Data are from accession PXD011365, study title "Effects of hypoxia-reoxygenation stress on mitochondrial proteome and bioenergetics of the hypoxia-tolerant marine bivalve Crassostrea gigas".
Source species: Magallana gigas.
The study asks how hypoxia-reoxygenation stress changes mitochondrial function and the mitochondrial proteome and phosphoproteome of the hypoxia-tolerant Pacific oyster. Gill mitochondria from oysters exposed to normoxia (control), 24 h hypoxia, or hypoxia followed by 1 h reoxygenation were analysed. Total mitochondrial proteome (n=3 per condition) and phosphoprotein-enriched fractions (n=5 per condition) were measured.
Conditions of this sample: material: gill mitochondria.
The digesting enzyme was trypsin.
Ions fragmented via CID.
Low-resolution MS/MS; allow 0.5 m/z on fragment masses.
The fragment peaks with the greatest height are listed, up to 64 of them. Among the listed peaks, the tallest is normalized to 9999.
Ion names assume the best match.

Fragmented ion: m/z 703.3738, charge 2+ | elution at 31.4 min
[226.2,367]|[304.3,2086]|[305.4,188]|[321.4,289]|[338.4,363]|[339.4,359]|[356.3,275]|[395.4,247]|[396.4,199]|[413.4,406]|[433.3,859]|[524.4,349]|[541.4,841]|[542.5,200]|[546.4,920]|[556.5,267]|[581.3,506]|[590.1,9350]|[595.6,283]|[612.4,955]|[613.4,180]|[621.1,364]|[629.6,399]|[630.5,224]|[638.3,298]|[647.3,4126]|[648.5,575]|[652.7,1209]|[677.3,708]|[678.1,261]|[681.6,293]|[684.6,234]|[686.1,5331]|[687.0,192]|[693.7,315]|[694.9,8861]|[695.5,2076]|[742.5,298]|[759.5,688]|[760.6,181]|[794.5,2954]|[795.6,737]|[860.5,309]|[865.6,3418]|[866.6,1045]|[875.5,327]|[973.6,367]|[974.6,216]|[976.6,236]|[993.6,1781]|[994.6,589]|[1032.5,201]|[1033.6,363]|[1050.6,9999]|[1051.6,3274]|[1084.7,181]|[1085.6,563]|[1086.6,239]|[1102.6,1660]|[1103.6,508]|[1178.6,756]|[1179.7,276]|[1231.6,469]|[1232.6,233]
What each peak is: 1050.6 -> y9; 590.1 -> y10++; 647.3 -> y5; 865.6 -> y7; 1051.6 -> y9 isotope; 794.5 -> y6; 304.3 -> y2; 993.6 -> y8; 1102.6 -> b10; 866.6 -> y7 isotope; 612.4 -> b6; 546.4 -> y4; 433.3 -> y3; 541.4 -> b5; 1178.6 -> y10; 795.6 -> y6 isotope; 759.5 -> b7; 994.6 -> y8 isotope; 648.5 -> y5 isotope; 1085.6 -> b10-NH3; 1103.6 -> b10 isotope; 1231.6 -> b11; 413.4 -> b4; 973.6 -> b9; 338.4 -> b3-H2O; 1033.6 -> y9-NH3; 524.4 -> b5-NH3; 860.5 -> b8; 742.5 -> b7-NH3; 1179.7 -> y10 isotope; 356.3 -> b3; 395.4 -> b4-H2O; 1086.6 -> b10-NH3 isotope; 976.6 -> y8-NH3; 1232.6 -> b11 isotope; 974.6 -> b9 isotope; 1032.5 -> y9-H2O; 542.5 -> b5 isotope; 1084.7 -> b10-H2O; 760.6 -> b7 isotope; 613.4 -> b6 isotope
Peptide candidates: {"LNKGQAFTLEER": "secure"}
Modified residues: none | Monoisotopic mass: 1404.7361 Da | Precursor error: -2.2 ppm | Matched intensity: 69% | Backbone bonds with an ion: 10 of 11